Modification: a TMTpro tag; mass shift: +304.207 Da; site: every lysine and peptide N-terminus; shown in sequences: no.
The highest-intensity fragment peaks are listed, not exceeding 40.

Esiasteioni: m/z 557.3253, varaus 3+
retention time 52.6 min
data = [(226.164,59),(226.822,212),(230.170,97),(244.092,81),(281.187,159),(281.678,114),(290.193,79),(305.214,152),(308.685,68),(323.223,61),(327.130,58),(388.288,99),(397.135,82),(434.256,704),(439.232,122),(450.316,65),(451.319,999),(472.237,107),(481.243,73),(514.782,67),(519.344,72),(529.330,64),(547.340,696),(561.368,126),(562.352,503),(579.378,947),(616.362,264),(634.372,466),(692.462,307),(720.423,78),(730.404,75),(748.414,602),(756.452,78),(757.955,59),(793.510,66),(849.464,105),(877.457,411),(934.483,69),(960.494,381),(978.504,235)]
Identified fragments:
ion	m/z
y1++	226.16
NE internal	244.09
y2-NH3++	281.68
y2++	290.19
tag ion	305.21
b1	434.26
y1	451.32
ETLQ internal	472.24
a2	519.34
b2-H2O	529.33
b2	547.34
y2-H2O	561.37
y2-NH3	562.35
y2	579.38
b3-H2O	616.36
b3	634.37
y3	692.46
a4	720.42
b4-H2O	730.40
b4	748.41
y4	793.51
a5	849.46
b5	877.46
b6-H2O	960.49
b6	978.50
What it could be:
- EISNETLQK (prob. 0.99)
Mods: only the fixed ones; Elemental formula: C60[13C]14H126N14[15N]4O24; Calculated monoisotopic mass: 1668.9543 Da; Precursor error: -0.2 ppm; Matched intensity: 85%; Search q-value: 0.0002; Residues the ladder does not order: none

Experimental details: The sample was digested using trypsin. The peptides were measured on Orbitrap Fusion Lumos.